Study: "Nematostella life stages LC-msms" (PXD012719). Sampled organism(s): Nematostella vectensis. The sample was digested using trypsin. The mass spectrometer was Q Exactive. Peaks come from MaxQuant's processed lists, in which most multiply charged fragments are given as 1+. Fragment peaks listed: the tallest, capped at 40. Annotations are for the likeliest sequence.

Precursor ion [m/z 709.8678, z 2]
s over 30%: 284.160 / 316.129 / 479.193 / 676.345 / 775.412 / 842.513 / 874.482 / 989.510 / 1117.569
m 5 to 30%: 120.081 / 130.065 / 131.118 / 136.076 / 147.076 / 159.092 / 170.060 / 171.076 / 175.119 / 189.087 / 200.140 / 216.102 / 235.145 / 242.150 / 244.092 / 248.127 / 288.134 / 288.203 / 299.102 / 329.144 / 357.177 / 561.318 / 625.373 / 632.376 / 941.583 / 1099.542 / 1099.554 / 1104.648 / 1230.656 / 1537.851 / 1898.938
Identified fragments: 171.076: b2-H2O; 175.119: y1; 189.087: b2; 242.150: internal LQ; 244.092: internal QD; 284.160: b3-H2O; 288.203: y2; 357.177: internal LQD; 561.318: y4; 676.345: y5; 775.412: y6; 874.482: y7; 989.510: y8; 1099.554: y9-H2O; 1117.569: y9; 1230.656: y10
What it could be:
#1 STLQDVVDC[+57.0215]IIR [high]
Mods: carbamidomethylation on C9; Theoretical neutral mass: 1417.7235 Da; Bonds covered: 9 of 11; Organism: Nematostella vectensis; Observed mass: 1417.721 Da; Order not shown by the fragments: S1-T2, C9-I10